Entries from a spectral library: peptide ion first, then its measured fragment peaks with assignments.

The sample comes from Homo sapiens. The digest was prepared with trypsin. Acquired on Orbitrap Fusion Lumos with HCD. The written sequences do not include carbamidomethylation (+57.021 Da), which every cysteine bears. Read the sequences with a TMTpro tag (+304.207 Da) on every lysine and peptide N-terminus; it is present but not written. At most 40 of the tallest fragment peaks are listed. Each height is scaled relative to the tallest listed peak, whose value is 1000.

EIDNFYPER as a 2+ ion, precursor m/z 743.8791
[120.081, 97] [immonium F]; [136.076, 119] [immonium Y]; [175.119, 336] [y1]; [178.408, 334]; [227.103, 69] [PE internal]
[230.170, 108]; [305.215, 55] [intact tag]; [384.188, 335] [y3-NH3]; [401.214, 228] [y3]; [434.257, 184] [b1]
[547.251, 53] [y4-NH3]; [547.342, 64] [b2]; [564.278, 90] [y4]; [662.368, 298] [b3]; [711.346, 84] [y5]
[735.367, 60] [parent-NH3²⁺]; [776.411, 258] [b4]; [808.362, 79] [y6-NH3]; [825.388, 1000] [y6]; [895.484, 113] [a5]
[923.479, 319] [b5]; [940.415, 92] [y7]; [1053.498, 239] [y8]; [1058.546, 79] [a6]; [1086.541, 179] [b6]
[1182.540, 52]; [1254.575, 54]; [1257.586, 114]; [1308.587, 122]; [1309.588, 122]
[1311.599, 63]; [1312.611, 107]; [1314.605, 171]; [1324.614, 154]; [1325.612, 616]
[1326.612, 850]; [1329.623, 538]; [1330.625, 692]; [1331.629, 957]; [1355.608, 50]
Confidence in the match: confident, 99%

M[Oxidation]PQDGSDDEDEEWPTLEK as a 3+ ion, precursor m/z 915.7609
[159.092, 560] [immonium W]; [171.113, 94] [PT-CO internal]; [178.406, 306]; [178.413, 91]; [181.097, 76] [PT-H2O internal]
[199.108, 76] [PT internal]; [245.077, 95] [DE internal]; [305.214, 56] [intact tag]; [388.252, 98]; [446.277, 228] [y5²⁺]
[451.320, 307] [y1]; [452.250, 703] [b1]; [539.317, 78] [y6²⁺]; [580.363, 487] [y2]; [647.368, 55]
[677.362, 171] [b3]; [693.447, 265] [y3]; [728.390, 98] [b4-CH4SO]; [748.416, 56]; [792.388, 186] [b4]
[794.494, 205] [y4]; [804.479, 90]; [849.409, 50] [b5]; [861.499, 63]; [873.537, 106] [y5-H2O]
[890.544, 60]; [891.547, 1000] [y5]; [936.441, 71] [b6]; [959.321, 98]; [1051.467, 82] [b7]
[1077.626, 98] [y6]; [1166.495, 82] [b8]; [1217.405, 90]; [1295.536, 103] [b9]; [1346.565, 69] [b10-CH4SO]
[1410.563, 86] [b10]; [1475.606, 49] [b11-CH4SO]; [1539.606, 56] [b11]; [1604.650, 173] [b12-CH4SO]; [1668.646, 283] [b12]
Confidence in the match: confident, 99%

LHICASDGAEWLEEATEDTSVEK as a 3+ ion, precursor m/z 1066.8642
[159.091, 140] [immonium W]; [178.408, 982]; [414.740, 81] [b4²⁺]; [418.298, 116] [b1]; [450.258, 83] [b5²⁺]
[451.320, 375] [y1]; [551.287, 147] [b7²⁺]; [555.357, 219] [b2]; [562.352, 69] [y2-H2O]; [579.798, 245] [b8²⁺]
[580.362, 568] [y2]; [615.317, 360] [b9²⁺]; [665.841, 65]; [668.441, 191] [b3]; [679.431, 221] [y3]
[679.838, 1000] [b10²⁺]; [750.882, 70]; [758.880, 150]; [766.463, 321] [y4]; [772.878, 368] [b11²⁺]
[828.472, 86] [b4]; [829.420, 187] [b12²⁺]; [867.511, 261] [y5]; [893.941, 196] [b13²⁺]; [899.509, 100] [b5]
[958.462, 113] [b14²⁺]; [958.964, 167] [b14²⁺ M+1]; [982.537, 273] [y6]; [994.482, 69]; [1101.568, 189] [b7]
[1111.579, 177] [y7]; [1158.590, 69] [b8]; [1212.628, 279] [y8]; [1229.627, 109] [b9]; [1283.665, 179] [y9]
[1358.670, 369] [b10]; [1412.708, 102] [y10]; [1541.751, 104] [y11]; [1544.748, 86] [b11]; [1545.751, 93] [b11 M+1]
Confidence in the match: confident, 99%

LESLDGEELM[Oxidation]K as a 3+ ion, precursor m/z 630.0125
[149.503, 97]; [149.513, 134]; [149.518, 150]; [149.523, 207]; [149.528, 290]
[149.533, 213]; [149.538, 561]; [149.544, 761]; [149.549, 426]; [149.554, 229]
[149.559, 303]; [149.564, 178]; [149.569, 163]; [149.574, 115]; [149.584, 98]
[178.404, 98]; [178.411, 237]; [187.071, 102]; [267.682, 114]; [305.214, 98] [intact tag]
[418.298, 148] [b1]; [451.320, 1000] [y1]; [534.357, 301] [y2-CH4SO]; [547.341, 217] [b2]; [564.404, 209]
[598.355, 335] [y2]; [608.804, 496]; [609.306, 513]; [616.363, 125] [b3-H2O]; [634.373, 286] [b3]
[647.442, 121] [y3-CH4SO]; [665.347, 213]; [665.848, 284]; [677.415, 158]; [711.440, 133] [y3]
[747.457, 173] [b4]; [862.484, 341] [b5]; [919.505, 203] [b6]; [1048.548, 227] [b7]; [1177.590, 264] [b8]
Confidence in the match: confident, 99%